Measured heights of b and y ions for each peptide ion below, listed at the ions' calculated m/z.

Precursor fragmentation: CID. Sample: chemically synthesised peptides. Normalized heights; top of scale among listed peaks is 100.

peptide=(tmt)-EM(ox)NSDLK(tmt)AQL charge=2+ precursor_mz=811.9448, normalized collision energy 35
331.198 7 y3
359.213 20 b1
458.787 2 y6(2+)
502.303 4 y7(2+)
506.248 3 b2
620.291 6 b3
632.842 6 y9(2+)
646.850 40 b7(2+)
682.368 47 b8(2+)
688.456 19 y4
707.323 4 b4
746.398 100 b9(2+)
801.540 82 y5
822.350 46 b5
916.567 9 y6
935.434 7 b6
1003.599 15 y7
1117.641 11 y8
1264.677 9 y9
1292.692 2 b7
1363.729 3 b8

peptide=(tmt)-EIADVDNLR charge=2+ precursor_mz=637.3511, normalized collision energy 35
288.203 2 y2
359.213 18 b1
402.246 65 y3
472.297 11 b2
517.273 2 y4
543.334 11 b3
616.341 97 y5
658.361 100 b4
731.368 5 y6
757.429 10 b5
802.405 11 y7
872.456 66 b6
915.489 13 y8
986.499 12 b7
1099.583 7 b8

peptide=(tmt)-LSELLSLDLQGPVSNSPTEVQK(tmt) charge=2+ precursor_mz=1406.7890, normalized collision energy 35
430.286 2 b2
504.334 7 y2
559.329 18 b3
603.403 10 y3
672.413 24 b4
732.445 4 y4
785.497 34 b5
833.493 2 y5
872.529 22 b6
930.546 31 y6
985.613 11 b7
1017.578 23 y7
1100.640 100 b8
1131.621 13 y8
1213.724 32 b9
1218.653 38 y9
1317.721 3 y10
1341.783 62 b10
1414.774 12 y11
1471.795 82 y12
1495.857 2 b12
1594.925 16 b13
1599.854 11 y13
1681.957 5 b14
1712.938 45 y14
1796.000 9 b15
1827.965 22 y15
1883.032 9 b16
1941.049 8 y16

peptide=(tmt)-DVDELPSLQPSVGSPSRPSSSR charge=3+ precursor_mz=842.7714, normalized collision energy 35
345.197 20 b1
349.183 1 y3
437.230 4 y8(2+)
444.266 10 b2
480.746 2 y9(2+)
509.257 5 y10(2+)
533.268 28 y5
558.791 9 y11(2+)
559.292 78 b3
602.307 4 y12(2+)
650.834 34 y13(2+)
688.335 61 b4
689.369 16 y6
714.863 6 y14(2+)
771.405 9 y15(2+)
776.401 4 y7
801.419 100 b5
814.921 10 y16(2+)
863.448 33 y17(2+)
873.454 7 y8
898.472 2 b6
919.990 34 y18(2+)
984.511 6 y19(2+)
985.504 48 b7
1017.507 6 y10
1042.024 30 y20(2+)
1089.566 2 b19(2+)
1091.559 2 y21(2+)
1098.588 15 b8
1116.576 4 y11
1176.598 20 b21(2+)
1203.608 1 y12
1226.647 26 b9
1300.660 11 y13
1410.731 1 b11
1428.719 1 y14
1509.800 2 b12

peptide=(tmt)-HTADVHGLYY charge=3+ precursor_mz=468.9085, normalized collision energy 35
182.081 19 y1
234.642 2 b2(2+)
270.161 3 b3(2+)
327.674 4 b4(2+)
345.145 29 y2
367.229 4 b1
445.738 10 b6(2+)
474.248 12 b7(2+)
519.748 2 y9(2+)
530.790 63 b8(2+)
612.322 100 b9(2+)
654.341 5 b4
753.409 2 b5
866.404 4 y7

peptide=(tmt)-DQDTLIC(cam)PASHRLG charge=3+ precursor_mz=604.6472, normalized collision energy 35
241.645 1 y4(2+)
285.161 2 y5(2+)
320.680 2 y6(2+)
345.197 10 b1
369.206 27 y7(2+)
449.222 49 y8(2+)
473.256 1 b2
482.283 10 y4
505.764 13 y9(2+)
562.306 4 y10(2+)
569.315 24 y5
588.283 16 b3
612.830 7 y11(2+)
640.353 10 y6
689.330 17 b4
734.372 3 y13(2+)
737.405 100 y7
802.414 69 b5
812.409 2 b12(2+)
897.436 39 y8
915.498 54 b6
1010.520 6 y9
1075.529 13 b7

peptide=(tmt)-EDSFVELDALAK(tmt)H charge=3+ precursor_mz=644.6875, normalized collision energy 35
257.171 2 y2(2+)
292.690 4 y3(2+)
349.232 5 y4(2+)
359.213 3 b1
384.750 12 y5(2+)
442.264 3 y6(2+)
474.240 6 b2
498.806 5 y7(2+)
513.335 22 y2
561.272 3 b3
563.327 2 y8(2+)
584.372 28 y3
612.861 2 y9(2+)
697.456 12 y4
708.340 18 b4
729.911 8 y11(2+)
768.493 6 y5
787.425 5 y12(2+)
807.409 28 b5
883.520 7 y6
888.993 100 b12(2+)
936.451 28 b6
996.604 2 y7
1049.535 3 b7
1164.562 9 b8
1235.599 6 b9
1348.683 2 b10
1419.720 1 b11

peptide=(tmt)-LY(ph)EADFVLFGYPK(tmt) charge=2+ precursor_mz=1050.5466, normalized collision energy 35
343.254 11 b1
376.276 16 y1
473.328 79 y2
477.287 2 y6(2+)
526.821 7 y7(2+)
586.284 6 b2
636.392 9 y3
693.413 53 y4
715.327 14 b3
757.908 1 y11(2+)
786.364 17 b4
840.482 45 y5
879.423 3 y12(2+)
901.391 100 b5
953.566 64 y6
1052.634 1 y7
1147.527 54 b7
1199.703 53 y8
1260.611 49 b8
1314.729 7 y9
1385.767 9 y10
1407.680 35 b9
1464.701 16 b10
1514.809 3 y11
1627.765 34 b11
1724.817 3 b12
1757.839 2 y12

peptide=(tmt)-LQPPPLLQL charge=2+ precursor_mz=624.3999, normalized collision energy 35
260.160 19 y2
343.254 5 b1
373.245 11 y3
471.313 100 b2
486.329 3 y4
568.366 12 b3
665.418 2 b4
680.434 2 y6
777.487 69 y7
875.555 59 b6
905.545 5 y8
988.639 70 b7

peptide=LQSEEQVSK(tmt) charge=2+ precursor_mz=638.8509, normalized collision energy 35
242.150 11 b2
329.182 5 b3
345.721 4 y4(2+)
376.276 24 y1
458.225 5 b4
463.308 100 y2
518.280 3 y7(2+)
562.376 28 y3
582.309 5 y8(2+)
587.267 9 b5
690.435 21 y4
715.326 12 b6
814.394 34 b7
819.477 13 y5
901.426 9 b8
948.520 9 y6
1035.552 45 y7

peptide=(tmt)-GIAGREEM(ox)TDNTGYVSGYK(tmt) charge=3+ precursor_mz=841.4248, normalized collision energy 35
376.276 25 y1
471.764 25 b7(2+)
539.339 12 y2
596.361 38 y3
653.319 75 b10(2+)
683.393 100 y4
684.435 25 b5
782.461 50 y5
789.375 25 b13(2+)
870.907 50 b14(2+)
920.441 25 b15(2+)
945.524 12 y6
963.957 12 b16(2+)
1002.546 25 y7
1073.999 12 b18(2+)
1217.636 75 y9